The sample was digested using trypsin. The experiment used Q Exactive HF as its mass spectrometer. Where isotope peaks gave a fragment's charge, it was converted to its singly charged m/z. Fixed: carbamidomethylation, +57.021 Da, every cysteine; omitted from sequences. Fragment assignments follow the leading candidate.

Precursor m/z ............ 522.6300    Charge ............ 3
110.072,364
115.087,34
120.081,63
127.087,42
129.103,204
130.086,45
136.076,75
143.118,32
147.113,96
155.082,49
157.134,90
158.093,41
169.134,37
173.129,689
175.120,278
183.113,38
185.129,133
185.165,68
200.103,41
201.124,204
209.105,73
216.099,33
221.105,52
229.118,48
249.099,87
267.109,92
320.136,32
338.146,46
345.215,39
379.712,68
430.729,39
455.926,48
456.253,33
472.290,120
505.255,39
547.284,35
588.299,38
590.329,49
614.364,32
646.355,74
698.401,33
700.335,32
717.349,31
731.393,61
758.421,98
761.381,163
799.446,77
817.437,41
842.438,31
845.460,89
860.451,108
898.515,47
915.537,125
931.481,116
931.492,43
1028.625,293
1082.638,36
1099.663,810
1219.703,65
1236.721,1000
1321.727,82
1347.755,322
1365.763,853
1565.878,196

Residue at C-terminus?
R (arginine).

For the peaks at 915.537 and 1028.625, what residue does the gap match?
A gap of 113.088 fits leucine or isoleucine (L/I), residue mass 113.084.

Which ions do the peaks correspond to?
y1 +R	175.120
y4 +PTV	472.290
y8	915.537
y9 +L	1028.625
y10 +A	1099.663
y11 +H	1236.721
y12 +E	1365.763
y12(3+)	455.926
b2 +SI	201.124
y1-NH3	158.093
y6-NH3	698.401
y7-NH3	799.446
y8-NH3	898.515
y10-NH3	1082.638
y11-NH3	1219.703
y12-H2O	1347.755
b2-H2O	183.113
a2	173.129
parent	1565.878
AL-CO internal	157.134
AL internal	185.129
HA internal	209.105
EH-H2O internal	249.099
EH internal	267.109
EHA-H2O internal	320.136
EHA internal	338.146
immonium H	110.072

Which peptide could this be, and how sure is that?
#1 SIEHALVTSRPTVR, confident, 99%